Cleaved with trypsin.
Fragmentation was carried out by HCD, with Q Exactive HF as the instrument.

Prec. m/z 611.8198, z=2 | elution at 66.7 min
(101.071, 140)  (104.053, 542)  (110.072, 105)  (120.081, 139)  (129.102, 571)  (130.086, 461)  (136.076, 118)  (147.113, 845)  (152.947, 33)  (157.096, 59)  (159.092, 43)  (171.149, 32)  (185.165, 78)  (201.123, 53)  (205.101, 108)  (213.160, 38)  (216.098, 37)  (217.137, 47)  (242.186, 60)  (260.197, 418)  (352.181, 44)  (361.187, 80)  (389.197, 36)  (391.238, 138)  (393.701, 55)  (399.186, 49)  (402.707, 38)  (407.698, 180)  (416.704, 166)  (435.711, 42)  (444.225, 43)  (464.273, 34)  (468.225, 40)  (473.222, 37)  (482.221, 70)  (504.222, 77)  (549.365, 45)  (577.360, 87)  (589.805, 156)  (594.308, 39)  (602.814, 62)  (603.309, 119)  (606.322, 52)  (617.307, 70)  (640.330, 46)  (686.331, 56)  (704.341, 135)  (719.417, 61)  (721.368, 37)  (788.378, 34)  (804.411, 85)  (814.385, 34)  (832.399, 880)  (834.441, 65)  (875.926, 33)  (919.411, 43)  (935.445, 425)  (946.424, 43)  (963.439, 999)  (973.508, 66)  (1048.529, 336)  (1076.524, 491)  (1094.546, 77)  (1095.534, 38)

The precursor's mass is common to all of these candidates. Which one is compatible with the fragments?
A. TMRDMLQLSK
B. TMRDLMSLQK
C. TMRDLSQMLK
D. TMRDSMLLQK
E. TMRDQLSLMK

Option C: TMRDLSQMLK. Matches (b and y ions) = 6 for A, 8 for B, 14 for C, 6 for D and 9 for E.

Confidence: 0.99
Peak labels:
101.071  Imm-Q
104.053  Imm-M
129.102  y1-H2O
130.086  y1-NH3
147.113  y1
201.123  LS internal
205.101  a2
216.098  SQ internal
242.186  y2-H2O
260.197  y2
389.197  b3
391.238  y3
407.698  b7-H2O++
416.704  b7++
473.222  b8-H2O++
482.221  b8++
504.222  b4
602.814  parent-H2O++
603.309  parent-NH3++
617.307  b5
686.331  b6-H2O
704.341  b6
719.417  y6
814.385  b7-H2O
832.399  b7
834.441  y7
935.445  a8
963.439  b8
973.508  y8-NH3
1048.529  a9
1076.524  b9